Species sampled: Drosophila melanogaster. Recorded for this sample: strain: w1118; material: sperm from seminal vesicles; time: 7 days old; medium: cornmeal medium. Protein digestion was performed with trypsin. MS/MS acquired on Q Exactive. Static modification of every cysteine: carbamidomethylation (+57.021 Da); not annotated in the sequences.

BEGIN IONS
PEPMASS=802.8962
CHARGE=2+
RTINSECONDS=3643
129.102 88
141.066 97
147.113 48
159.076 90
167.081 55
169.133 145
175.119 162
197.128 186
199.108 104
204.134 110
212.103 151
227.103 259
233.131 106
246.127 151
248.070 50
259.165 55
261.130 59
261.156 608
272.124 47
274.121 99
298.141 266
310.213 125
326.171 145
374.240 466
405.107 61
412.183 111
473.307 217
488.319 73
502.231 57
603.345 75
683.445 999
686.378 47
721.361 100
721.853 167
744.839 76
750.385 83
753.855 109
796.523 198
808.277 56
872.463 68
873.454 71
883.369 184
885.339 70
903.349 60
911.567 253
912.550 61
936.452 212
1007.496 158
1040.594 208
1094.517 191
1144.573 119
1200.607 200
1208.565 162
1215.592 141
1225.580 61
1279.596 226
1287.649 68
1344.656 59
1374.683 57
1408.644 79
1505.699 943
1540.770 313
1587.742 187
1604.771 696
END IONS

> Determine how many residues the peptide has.
A total of 14 residues.

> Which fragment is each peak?
169.133: a2
175.119: y1
197.128: b2
298.141: internal-PEA
326.171: b3
412.183: internal-PEAN
488.319: y4
603.345: y5
686.378: y6-CH4SO
744.839: y13-NH3++
750.385: y6
872.463: y7-CH4SO
936.452: y7
1007.496: y8
1094.517: y9
1144.573: y10-CH4SO
1208.565: y10
1279.596: y11
1344.656: y12-CH4SO
1408.644: y12
1505.699: y13
1604.771: prec

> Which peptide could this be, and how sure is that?
1. VPEANSAWM(ox)DTVIR - 90%